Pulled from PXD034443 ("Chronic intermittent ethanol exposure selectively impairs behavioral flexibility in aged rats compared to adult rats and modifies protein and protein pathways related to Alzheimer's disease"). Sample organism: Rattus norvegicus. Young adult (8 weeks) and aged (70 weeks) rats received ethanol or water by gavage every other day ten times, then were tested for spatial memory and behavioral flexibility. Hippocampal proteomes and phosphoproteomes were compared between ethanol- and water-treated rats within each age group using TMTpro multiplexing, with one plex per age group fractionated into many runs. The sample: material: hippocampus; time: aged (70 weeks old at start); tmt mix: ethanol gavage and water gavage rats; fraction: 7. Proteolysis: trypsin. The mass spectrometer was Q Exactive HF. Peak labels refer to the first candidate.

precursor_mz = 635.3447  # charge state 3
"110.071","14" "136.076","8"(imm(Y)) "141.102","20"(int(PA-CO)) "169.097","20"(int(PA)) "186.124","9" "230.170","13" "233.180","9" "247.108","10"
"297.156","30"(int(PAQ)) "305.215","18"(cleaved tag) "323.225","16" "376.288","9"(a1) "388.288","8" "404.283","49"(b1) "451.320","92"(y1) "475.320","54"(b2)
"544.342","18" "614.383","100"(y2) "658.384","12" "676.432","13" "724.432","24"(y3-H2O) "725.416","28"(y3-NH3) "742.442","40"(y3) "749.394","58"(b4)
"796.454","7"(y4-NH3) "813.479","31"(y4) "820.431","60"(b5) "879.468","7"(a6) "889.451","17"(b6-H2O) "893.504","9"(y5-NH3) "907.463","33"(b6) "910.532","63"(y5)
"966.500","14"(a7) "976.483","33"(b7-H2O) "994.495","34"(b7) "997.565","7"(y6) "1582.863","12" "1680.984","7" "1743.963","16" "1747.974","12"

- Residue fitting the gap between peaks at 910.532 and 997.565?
  The gap amounts to 87.033; the matching residue is serine (S) at residue mass 87.032.

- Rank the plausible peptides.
  (tmtpro)-VAC(cam)NASSPAQYK(tmtpro) (99%)

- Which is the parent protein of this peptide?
  Frizzled-3 (Fzd3, A6K6J1), residues 262 to 273.

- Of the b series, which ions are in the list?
  b1, b2, b4, b5, b6 and b7.

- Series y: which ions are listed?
  y1, y2, y3, y4, y5 and y6.